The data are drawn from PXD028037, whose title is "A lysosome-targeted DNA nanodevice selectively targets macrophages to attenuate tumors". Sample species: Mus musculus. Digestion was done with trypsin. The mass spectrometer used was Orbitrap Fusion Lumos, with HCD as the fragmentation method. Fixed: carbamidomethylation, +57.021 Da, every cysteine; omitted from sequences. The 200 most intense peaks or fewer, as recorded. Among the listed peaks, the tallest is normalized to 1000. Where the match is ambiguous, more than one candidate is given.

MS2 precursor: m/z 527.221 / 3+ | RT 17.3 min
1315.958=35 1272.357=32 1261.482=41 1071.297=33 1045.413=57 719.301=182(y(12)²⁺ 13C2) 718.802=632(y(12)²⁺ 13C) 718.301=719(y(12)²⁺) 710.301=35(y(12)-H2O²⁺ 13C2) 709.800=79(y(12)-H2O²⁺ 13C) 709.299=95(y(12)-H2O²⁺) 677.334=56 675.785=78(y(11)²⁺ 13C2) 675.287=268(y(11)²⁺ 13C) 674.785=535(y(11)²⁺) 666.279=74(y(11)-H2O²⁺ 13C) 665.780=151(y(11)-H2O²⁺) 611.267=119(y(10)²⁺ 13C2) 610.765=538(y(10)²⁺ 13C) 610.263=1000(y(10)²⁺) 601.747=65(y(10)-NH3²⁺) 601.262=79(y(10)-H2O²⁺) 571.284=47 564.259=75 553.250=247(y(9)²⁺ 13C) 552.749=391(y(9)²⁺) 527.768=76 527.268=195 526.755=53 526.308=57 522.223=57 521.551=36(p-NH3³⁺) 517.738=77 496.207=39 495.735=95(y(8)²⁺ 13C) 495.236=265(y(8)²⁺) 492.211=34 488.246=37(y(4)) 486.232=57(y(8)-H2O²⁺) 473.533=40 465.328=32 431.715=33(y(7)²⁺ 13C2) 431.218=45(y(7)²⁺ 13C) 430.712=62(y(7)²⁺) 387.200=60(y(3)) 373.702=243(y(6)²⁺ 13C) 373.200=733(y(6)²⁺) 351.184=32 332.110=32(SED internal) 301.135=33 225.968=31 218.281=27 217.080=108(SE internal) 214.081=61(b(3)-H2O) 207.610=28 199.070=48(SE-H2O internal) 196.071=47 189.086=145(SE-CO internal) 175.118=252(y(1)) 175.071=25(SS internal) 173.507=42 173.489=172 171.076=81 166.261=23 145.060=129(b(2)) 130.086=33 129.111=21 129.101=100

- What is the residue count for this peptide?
  Its length is 14 residues.

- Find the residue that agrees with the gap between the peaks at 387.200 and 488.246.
  Spacing 101.046 -> threonine (T), residue mass 101.048.

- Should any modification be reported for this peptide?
  The answer is no.

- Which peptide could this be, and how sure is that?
  GSSEDDEDTRTPDR
Assignment confidence: 99%

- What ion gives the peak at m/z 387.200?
  At m/z 387.200: y(3), corresponding to the last 3 residues (PDR), charge 1+.

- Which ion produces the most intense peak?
  The peak at m/z 610.263 belongs to y(10)²⁺, i.e. the last 10 residues (DDEDTRTPDR), charge 2+.

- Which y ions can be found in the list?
  y1, y3, y4, y6, y7, y8, y9, y10, y11 and y12.